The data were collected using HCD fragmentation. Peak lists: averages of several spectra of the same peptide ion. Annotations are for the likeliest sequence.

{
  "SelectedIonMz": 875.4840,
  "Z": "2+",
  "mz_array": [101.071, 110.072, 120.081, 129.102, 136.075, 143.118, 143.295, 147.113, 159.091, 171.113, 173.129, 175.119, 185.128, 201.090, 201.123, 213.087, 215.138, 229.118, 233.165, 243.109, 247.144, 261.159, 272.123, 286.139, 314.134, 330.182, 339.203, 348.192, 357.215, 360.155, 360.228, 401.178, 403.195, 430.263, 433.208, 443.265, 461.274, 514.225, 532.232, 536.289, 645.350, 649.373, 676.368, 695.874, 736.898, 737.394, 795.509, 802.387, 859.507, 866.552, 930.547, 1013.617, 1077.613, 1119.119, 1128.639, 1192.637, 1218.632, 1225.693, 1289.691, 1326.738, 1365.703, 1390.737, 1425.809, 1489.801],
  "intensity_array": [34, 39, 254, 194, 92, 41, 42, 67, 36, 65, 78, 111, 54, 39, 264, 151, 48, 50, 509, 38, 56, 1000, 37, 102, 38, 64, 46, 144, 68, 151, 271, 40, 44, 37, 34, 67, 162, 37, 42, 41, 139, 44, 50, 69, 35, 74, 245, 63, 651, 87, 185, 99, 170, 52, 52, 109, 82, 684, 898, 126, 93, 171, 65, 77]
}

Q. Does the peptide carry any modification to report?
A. Yep: oxidation on M12.

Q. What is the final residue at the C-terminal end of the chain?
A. R (arginine).

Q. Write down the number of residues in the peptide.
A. Peptide length = 15 residues.

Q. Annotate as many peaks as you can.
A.
175.119  y1
536.289  y4
649.373  y5
859.507  y7
930.547  y8
1077.613  y9
1192.637  y10
1289.691  y11
645.350  y11^2
1390.737  y12
695.874  y12^2
1489.801  y13
261.159  b2
360.228  b3
461.274  b4
795.509  y7-CH4SO
866.552  y8-CH4SO
1013.617  y9-CH4SO
1128.639  y10-CH4SO
1225.693  y11-CH4SO
1326.738  y12-CH4SO
1425.809  y13-CH4SO
736.898  y13-NH3^2
443.265  b4-H2O
233.165  a2
173.129  internal VT-CO
201.123  internal VT
213.087  internal PD
215.138  internal TI
247.144  internal FV
314.134  internal TPD
330.182  internal FVT-H2O
348.192  internal FVT
360.155  internal PDF
120.081  immonium F

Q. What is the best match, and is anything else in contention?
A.
1. IFVTPDFAPLLM[Oxidation]TIR (confidence 99%)

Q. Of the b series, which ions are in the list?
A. b2, b3 and b4.

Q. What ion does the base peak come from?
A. The peak at m/z 261.159 is the ion b2, which here means the first 2 residues (IF), charge 1+.

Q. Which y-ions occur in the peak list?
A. y1, y4, y5, y7, y8, y9, y10, y11, y12 and y13.